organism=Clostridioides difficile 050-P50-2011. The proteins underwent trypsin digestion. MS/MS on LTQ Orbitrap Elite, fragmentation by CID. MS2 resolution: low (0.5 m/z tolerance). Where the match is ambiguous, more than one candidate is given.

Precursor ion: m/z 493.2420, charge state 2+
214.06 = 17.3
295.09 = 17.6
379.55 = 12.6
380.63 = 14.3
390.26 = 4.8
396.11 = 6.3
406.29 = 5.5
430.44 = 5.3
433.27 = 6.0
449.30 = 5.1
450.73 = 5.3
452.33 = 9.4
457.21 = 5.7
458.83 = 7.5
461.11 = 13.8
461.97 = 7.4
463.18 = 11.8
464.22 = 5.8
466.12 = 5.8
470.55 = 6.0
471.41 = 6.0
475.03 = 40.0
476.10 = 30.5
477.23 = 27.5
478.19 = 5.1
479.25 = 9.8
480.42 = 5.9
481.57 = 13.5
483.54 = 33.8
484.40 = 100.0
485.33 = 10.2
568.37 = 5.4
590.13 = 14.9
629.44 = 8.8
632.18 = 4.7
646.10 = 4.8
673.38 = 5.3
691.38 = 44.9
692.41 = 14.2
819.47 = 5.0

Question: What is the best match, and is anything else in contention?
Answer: FM[Oxidation]TISSQR [0.99]

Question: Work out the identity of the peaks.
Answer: 390.26 is y3 +SQR, 477.23 is y4 +S, 691.38 is y6 +TI, 295.09 is b2 +FM[Oxidation], 396.11 is b3 +T, 673.38 is y6-H2O, 484.40 is parent-H2O^2+, 478.19 is y4 isotope, 692.41 is y6 isotope